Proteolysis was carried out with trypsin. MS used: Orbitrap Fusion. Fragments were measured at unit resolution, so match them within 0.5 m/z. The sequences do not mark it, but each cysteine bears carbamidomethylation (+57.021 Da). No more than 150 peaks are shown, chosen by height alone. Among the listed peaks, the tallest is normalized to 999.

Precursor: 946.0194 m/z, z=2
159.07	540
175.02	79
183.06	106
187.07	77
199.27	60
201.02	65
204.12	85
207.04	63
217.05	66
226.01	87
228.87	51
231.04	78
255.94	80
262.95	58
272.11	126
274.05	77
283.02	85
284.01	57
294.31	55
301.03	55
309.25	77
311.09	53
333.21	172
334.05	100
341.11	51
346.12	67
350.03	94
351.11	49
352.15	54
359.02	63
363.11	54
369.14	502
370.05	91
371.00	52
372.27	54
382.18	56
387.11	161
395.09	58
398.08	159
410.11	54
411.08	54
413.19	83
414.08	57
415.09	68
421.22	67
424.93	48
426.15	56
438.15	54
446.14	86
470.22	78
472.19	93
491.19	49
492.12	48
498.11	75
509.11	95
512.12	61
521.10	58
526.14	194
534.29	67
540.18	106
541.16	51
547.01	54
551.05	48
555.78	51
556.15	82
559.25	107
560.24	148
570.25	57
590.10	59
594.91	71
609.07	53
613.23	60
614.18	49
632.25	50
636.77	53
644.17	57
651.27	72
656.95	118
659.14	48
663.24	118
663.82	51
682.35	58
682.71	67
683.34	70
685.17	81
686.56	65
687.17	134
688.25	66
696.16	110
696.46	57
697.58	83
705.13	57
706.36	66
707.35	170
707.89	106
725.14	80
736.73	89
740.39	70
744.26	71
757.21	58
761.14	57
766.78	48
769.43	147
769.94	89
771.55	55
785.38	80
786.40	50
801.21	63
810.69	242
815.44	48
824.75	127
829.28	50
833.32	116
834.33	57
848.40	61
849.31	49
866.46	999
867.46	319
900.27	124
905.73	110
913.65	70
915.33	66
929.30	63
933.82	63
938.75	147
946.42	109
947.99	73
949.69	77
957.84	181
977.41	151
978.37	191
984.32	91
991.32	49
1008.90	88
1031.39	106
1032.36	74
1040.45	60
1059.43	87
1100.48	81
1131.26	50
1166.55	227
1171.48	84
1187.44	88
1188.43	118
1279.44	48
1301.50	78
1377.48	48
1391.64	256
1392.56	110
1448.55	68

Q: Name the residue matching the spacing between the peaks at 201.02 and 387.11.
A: Delta = 186.09; match: tryptophan (W) (residue mass 186.08).

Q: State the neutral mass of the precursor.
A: By the relation M = (m/z − 1.00728) × 2, M is 1890.024 Da.

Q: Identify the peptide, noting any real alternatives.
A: LSWLPQGDQPPLLLEGK
Match confidence: 99%

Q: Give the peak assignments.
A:
y2 204.12
y3 333.21
y4 446.14
y5 559.25
y7 769.43
y8 866.46
y11 1166.55
y13 1391.64
b2 201.02
b3 387.11
y2-NH3 187.07
b2-H2O 183.06
b3-H2O 369.14
b6-H2O 707.35
a4 472.19
immonium W 159.07
b3-H2O iso1 370.05
y8 iso1 867.46
y13 iso1 1392.56

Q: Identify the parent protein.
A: DUF4384 domain-containing protein (Tery_1103, Q116V6), residues 220 to 236.

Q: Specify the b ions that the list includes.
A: b2 and b3.